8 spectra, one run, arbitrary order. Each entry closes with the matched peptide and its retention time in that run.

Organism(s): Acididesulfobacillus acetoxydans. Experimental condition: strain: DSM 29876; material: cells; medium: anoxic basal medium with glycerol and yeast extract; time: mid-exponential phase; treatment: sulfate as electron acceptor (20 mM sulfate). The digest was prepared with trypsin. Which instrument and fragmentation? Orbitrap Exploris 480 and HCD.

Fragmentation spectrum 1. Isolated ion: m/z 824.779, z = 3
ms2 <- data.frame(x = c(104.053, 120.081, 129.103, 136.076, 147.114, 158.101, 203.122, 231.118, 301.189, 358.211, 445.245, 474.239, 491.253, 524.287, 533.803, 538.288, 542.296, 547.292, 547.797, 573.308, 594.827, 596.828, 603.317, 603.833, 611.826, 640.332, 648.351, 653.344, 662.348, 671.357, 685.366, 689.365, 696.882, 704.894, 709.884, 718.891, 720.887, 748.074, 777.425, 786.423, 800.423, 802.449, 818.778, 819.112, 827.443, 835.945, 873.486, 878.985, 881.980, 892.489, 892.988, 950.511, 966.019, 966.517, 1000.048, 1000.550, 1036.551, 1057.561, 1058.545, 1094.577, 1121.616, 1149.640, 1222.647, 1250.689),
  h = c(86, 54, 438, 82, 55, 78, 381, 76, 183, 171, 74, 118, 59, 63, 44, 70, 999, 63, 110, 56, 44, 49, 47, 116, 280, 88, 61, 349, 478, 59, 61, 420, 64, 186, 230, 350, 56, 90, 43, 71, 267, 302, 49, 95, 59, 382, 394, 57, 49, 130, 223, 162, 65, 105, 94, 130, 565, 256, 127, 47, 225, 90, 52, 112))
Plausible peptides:
- MVKDVHRDLQTIYALFPSGPGK (firm)
Fragment ions:
104.05 → imm. M
120.08 → imm. F
129.10 → y1-H2O
136.08 → imm. Y
147.11 → y1
203.12 → a2
231.12 → b2
301.19 → y3
358.21 → y4
445.25 → y5
474.24 → b4
491.25 → b8 2+
524.29 → y6-H2O
542.30 → y6
547.80 → b9 2+
573.31 → b5
603.32 → b10-NH3 2+
611.83 → b10 2+
653.34 → b11-H2O 2+
662.35 → b11 2+
671.36 → y7-H2O
689.37 → y7
709.88 → b12-H2O 2+
718.89 → b12 2+
748.07 → y20 3+
800.42 → b13 2+
802.45 → y8
818.78 → parent-H2O 3+
819.11 → parent-NH3 3+
835.95 → b14 2+
873.49 → y9
881.98 → y16 2+
892.49 → b15 2+
892.99 → b15 2+ isotope
950.51 → y17 2+
966.02 → b16 2+
966.52 → b16 2+ isotope
1000.05 → y18 2+
1000.55 → y18 2+ isotope
1036.55 → y10
1057.56 → y19 2+
1094.58 → b9
1121.62 → y20 2+
1149.64 → y11
1222.65 → b10
1250.69 → y12
Retention time: 35.0 min

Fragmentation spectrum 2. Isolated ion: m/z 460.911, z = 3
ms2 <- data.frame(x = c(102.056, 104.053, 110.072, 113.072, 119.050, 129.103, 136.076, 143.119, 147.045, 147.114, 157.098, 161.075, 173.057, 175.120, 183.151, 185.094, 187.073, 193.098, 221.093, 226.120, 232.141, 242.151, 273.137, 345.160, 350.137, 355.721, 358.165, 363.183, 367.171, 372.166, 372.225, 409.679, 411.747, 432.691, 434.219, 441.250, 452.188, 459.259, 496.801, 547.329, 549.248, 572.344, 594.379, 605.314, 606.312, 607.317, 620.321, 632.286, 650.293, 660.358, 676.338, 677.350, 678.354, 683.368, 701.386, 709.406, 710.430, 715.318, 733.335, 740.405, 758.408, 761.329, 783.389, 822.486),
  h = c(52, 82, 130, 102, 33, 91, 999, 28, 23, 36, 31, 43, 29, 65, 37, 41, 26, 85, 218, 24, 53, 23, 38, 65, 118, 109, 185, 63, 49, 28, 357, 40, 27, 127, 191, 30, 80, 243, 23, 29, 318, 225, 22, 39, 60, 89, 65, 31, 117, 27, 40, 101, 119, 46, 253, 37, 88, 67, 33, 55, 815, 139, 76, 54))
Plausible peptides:
- DGDTAVIDYRKK (firm)
Fragment ions:
129.10 → y1-H2O
136.08 → imm. Y
147.11 → y1
173.06 → b2
411.75 → y6 2+
496.80 → y8 2+
547.33 → y9 2+
594.38 → y4
709.41 → y5
822.49 → y6
Apparently also in the isolation window: YGELSPGAK/2 at m/z 461.24, with b2 221.09, b3 350.14, y4 372.23, y5 459.26, y6 572.34, y7 701.39, y8 758.41
Retention time: 9.4 min

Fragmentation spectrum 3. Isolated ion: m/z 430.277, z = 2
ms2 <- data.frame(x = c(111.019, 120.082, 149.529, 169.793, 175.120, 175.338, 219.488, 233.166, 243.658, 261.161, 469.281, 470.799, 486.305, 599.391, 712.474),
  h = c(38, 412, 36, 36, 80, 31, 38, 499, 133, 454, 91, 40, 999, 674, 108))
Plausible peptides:
- FLLPLTR (firm)
Fragment ions:
120.08 → imm. F
175.12 → y1
233.17 → a2
243.66 → y4 2+
261.16 → b2
469.28 → y4-NH3
486.31 → y4
599.39 → y5
712.47 → y6
Retention time: 29.2 min

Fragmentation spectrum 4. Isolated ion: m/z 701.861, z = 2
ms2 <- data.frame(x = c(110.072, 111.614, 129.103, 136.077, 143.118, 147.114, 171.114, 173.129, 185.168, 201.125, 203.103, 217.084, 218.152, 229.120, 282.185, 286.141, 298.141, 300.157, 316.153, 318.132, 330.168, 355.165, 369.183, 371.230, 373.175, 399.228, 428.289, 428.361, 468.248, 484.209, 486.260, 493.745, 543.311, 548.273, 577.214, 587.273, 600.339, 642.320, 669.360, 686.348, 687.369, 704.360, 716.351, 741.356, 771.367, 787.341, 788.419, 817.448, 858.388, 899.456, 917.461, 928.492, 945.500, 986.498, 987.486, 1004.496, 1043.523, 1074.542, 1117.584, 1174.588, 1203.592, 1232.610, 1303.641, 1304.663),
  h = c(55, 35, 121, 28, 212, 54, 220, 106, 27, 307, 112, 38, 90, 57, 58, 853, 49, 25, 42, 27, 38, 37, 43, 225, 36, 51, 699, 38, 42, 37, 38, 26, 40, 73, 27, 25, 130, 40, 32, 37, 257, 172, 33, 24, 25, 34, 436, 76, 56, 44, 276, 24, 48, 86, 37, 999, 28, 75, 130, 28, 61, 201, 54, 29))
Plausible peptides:
- VADISETSGDPLAK (firm)
Fragment ions:
129.10 → y1-H2O
143.12 → a2
147.11 → y1
171.11 → b2
201.13 → y2-NH3
217.08 → SE internal
218.15 → y2
229.12 → DI internal
282.19 → PLA internal
286.14 → b3
298.14 → DIS-H2O internal
300.16 → ADI internal
316.15 → DIS internal
318.13 → SET internal
371.23 → a4
399.23 → b4
428.29 → y4
468.25 → b5-H2O
486.26 → b5
493.75 → y10-H2O 2+
543.31 → y5
600.34 → y6
669.36 → y7-H2O
687.37 → y7
716.35 → b7
788.42 → y8
899.46 → y9-H2O
917.46 → y9
986.50 → y10-H2O
1004.50 → y10
1117.58 → y11
1232.61 → y12
1303.64 → y13
Apparently also in the isolation window: SIEEQIGVSENAK/2 at m/z 702.36, with b3 330.17, y5 548.27, b5 587.27, y7 704.36, y8 817.45, y9 945.50, y10 1074.54, y11 1203.59
Retention time: 17.9 min

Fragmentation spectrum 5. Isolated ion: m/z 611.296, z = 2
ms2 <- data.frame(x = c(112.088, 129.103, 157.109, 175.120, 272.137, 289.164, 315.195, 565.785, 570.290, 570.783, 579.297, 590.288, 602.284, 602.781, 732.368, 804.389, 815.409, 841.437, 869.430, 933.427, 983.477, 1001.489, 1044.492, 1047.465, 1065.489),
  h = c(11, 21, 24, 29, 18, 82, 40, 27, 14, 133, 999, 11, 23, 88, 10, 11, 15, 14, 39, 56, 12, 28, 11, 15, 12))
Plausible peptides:
- RWM(ox)AATAENR (firm)
Fragment ions:
112.09 → imm. R-NH3
157.11 → y1-H2O
175.12 → y1
272.14 → y2-NH3
289.16 → y2
315.20 → a2
579.30 → parent-CH4SO 2+
590.29 → y5
602.28 → parent-H2O 2+
602.78 → parent-NH3 2+
732.37 → y7
804.39 → b7
815.41 → y8-CH4SO
869.43 → b8-CH4SO
933.43 → b8
983.48 → b9-CH4SO
1001.49 → y9-CH4SO
1047.47 → b9
1065.49 → y9
Retention time: 6.6 min

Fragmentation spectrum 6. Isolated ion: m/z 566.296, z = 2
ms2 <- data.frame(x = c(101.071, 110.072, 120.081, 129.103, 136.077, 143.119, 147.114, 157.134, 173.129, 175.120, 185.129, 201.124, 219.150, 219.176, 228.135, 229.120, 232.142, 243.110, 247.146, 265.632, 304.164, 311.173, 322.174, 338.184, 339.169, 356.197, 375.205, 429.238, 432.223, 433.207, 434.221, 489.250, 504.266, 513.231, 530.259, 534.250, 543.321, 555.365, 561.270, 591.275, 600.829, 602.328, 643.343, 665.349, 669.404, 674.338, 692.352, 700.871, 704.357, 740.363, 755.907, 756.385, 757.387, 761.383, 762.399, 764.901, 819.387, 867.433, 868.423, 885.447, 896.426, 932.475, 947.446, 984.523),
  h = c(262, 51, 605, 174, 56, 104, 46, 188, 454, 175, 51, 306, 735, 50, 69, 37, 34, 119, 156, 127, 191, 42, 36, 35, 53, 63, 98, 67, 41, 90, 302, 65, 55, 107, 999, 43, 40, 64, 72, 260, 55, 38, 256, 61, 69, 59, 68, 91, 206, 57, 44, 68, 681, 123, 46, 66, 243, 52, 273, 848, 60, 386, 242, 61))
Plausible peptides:
- FVQNLPEER (firm)
Fragment ions:
101.07 → imm. Q
120.08 → imm. F
175.12 → y1
219.15 → a2
228.14 → VQ internal
243.11 → QN internal
247.15 → b2
265.63 → y4 2+
304.16 → y2
322.17 → y5 2+
356.20 → QNL internal
375.21 → b3
433.21 → y3
434.22 → y7-H2O 2+
489.25 → b4
513.23 → y4-NH3
530.26 → y4
602.33 → b5
643.34 → y5
740.36 → y6-NH3
757.39 → y6
867.43 → y7-H2O
868.42 → y7-NH3
885.45 → y7
984.52 → y8
Apparently also in the isolation window: TVIDIGGQDSK/2 at m/z 566.80, with y1 147.11, b2 201.12, b4 429.24, y6 591.28, y7 704.36, y8 819.39, y9 932.48
Retention time: 15.2 min

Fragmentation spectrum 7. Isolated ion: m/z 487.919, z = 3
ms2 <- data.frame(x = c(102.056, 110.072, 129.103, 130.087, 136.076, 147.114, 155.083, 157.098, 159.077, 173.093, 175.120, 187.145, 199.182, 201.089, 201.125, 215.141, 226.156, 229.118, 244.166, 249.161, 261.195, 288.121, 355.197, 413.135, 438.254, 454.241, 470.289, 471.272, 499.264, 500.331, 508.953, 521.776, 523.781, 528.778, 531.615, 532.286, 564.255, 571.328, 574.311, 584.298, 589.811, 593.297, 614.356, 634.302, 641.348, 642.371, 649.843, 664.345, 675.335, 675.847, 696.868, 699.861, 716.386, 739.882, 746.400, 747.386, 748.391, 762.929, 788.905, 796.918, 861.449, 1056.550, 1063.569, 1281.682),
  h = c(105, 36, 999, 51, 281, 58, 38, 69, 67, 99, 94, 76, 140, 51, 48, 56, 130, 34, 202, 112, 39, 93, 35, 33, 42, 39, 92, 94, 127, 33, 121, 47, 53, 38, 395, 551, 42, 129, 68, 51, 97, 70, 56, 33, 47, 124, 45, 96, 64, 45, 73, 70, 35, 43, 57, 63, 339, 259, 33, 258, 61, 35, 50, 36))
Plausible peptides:
- YLEGEDLAGNRPK (firm)
Fragment ions:
102.06 → imm. E
129.10 → y1-H2O
130.09 → y1-NH3
136.08 → imm. Y
147.11 → y1
226.16 → y2-H2O
244.17 → y2
249.16 → a2
528.78 → y10 2+
571.33 → y5
584.30 → y11-H2O 2+
593.30 → y11 2+
642.37 → y6
649.84 → y12 2+
1056.55 → y10
Retention time: 13.3 min

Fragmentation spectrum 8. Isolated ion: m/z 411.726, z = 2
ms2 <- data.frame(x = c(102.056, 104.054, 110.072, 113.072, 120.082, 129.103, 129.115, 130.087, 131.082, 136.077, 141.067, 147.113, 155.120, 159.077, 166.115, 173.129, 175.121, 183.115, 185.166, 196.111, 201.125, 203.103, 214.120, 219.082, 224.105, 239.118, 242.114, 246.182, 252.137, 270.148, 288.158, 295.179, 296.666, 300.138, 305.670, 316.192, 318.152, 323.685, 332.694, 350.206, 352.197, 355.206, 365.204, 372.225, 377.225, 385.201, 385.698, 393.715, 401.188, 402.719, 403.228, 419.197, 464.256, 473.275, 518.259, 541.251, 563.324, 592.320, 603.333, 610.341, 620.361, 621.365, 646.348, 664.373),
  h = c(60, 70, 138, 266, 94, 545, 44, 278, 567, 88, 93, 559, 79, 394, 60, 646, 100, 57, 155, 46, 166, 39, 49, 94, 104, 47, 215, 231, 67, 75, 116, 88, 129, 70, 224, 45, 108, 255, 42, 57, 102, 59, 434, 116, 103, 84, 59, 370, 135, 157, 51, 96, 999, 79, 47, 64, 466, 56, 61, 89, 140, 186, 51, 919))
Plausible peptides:
- GTTVSMVK (firm)
Fragment ions:
104.05 → imm. M
129.10 → y1-H2O
130.09 → y1-NH3
131.08 → a2
141.07 → b2-H2O
147.11 → y1
159.08 → b2
173.13 → TV-CO internal
183.12 → TV-H2O internal
201.13 → TV internal
203.10 → TT internal
219.08 → SM internal
242.11 → b3-H2O
246.18 → y2
270.15 → TVS-H2O internal
288.16 → TVS internal
300.14 → VSM-H2O internal
318.15 → VSM internal
323.69 → y6-H2O 2+
332.69 → y6 2+
377.23 → y3
402.72 → parent-H2O 2+
419.20 → TVSM internal
464.26 → y4
563.32 → y5
664.37 → y6
Retention time: 8.6 min